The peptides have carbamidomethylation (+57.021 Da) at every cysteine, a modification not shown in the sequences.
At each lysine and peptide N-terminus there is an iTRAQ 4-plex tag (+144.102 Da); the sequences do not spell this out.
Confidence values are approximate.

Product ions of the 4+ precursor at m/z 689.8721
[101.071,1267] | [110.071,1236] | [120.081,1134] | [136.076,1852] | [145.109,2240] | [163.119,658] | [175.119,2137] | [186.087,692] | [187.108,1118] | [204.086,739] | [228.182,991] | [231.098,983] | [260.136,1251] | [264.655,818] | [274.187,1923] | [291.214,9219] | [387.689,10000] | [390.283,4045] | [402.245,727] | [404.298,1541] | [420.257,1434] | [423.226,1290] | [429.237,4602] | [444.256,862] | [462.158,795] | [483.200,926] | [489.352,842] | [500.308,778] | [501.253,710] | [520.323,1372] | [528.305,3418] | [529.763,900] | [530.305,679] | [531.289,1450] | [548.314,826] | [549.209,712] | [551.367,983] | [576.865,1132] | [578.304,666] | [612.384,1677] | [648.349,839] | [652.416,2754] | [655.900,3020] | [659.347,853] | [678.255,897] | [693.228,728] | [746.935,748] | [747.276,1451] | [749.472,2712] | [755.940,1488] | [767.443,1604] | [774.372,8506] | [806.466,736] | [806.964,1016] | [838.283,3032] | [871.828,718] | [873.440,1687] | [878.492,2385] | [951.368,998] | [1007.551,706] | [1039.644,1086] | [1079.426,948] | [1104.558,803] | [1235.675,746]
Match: FHVMDVQGSTEASAIKDYVVK - 99%
Modifications: only the fixed ones; Formula: C115[13C]9H198N29[15N]3O36S; Calculated mass: 2755.4580 Da; Precursor mass error: +0.5 ppm; Matched intensity: 70%; Cleavages seen: 18 of 20; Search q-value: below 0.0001; Organism: Mus musculus
Fragment ions:
101.071 → imm. Q
110.071 → imm. H
120.081 → imm. F
136.076 → imm. Y
145.109 → tag ion
186.087 → int(QG)
231.098 → int(TE)
264.655 → b3++
274.187 → y1-NH3
291.214 → y1
387.689 → b5++
390.283 → y2
429.237 → b2
483.200 → int(HVMD)
489.352 → y3
500.308 → a3
501.253 → b7++
520.323 → y6++
528.305 → b3
529.763 → b8++
576.865 → y7++
612.384 → y8++
652.416 → y4
655.900 → y9++
659.347 → b4
746.935 → y11-H2O++
755.940 → y11++
767.443 → y5
774.372 → b5
806.466 → y12++
806.964 → y12++ isotope
873.440 → b6
878.492 → y14++
1039.644 → y6

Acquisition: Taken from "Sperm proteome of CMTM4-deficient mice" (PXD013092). The origin of the sample is Mus musculus. Proteolysis was carried out with trypsin. Spectra from Q Exactive.